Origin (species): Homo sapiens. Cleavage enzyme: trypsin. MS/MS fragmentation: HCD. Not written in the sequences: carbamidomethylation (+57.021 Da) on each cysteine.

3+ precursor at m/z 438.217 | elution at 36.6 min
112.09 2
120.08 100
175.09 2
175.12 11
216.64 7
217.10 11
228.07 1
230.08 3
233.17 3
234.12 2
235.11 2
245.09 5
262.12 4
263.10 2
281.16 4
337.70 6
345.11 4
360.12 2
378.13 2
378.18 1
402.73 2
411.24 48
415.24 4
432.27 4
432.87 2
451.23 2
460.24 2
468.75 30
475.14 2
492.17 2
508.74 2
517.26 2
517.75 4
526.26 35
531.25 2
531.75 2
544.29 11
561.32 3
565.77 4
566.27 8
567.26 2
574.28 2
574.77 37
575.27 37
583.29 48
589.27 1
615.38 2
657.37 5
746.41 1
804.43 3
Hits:
1. FNDDFIETRR (firm, 99%)
Mods: none; Molecular formula: C57H85N17O19; Matched intensity: 90%; Cleavages seen: 8 of 9; Organism: Homo sapiens; Residues the ladder does not order: T8-R9
Labelled peaks: 120.08 (Imm-F), 583.29 (y9++), 411.24 (y6++), 575.27 (y9-NH3++ isotope), 574.77 (y9-NH3++), 526.26 (y8++), 468.75 (y7++), 544.29 (y4-NH3), 175.12 (y1), 216.64 (y3++), 337.70 (y5++), 657.37 (y5-NH3), 245.09 (b2-NH3), 262.12 (b2), 415.24 (y3-NH3), 345.11 (int. NDD), 281.16 (y4++), 517.75 (y8-NH3++), 432.27 (y3), 230.08 (int. ND), 561.32 (y4), 378.13 (int. DDF), 492.17 (b4), 574.28 (y9-H2O++), 112.09 (Imm-R-NH3), 360.12 (b3-NH3), 460.24 (y7-NH3++), 235.11 (int. DF-CO), 475.14 (b4-NH3), 234.12 (a2), 402.73 (y6-NH3++), 517.26 (y8-H2O++), 263.10 (int. DF)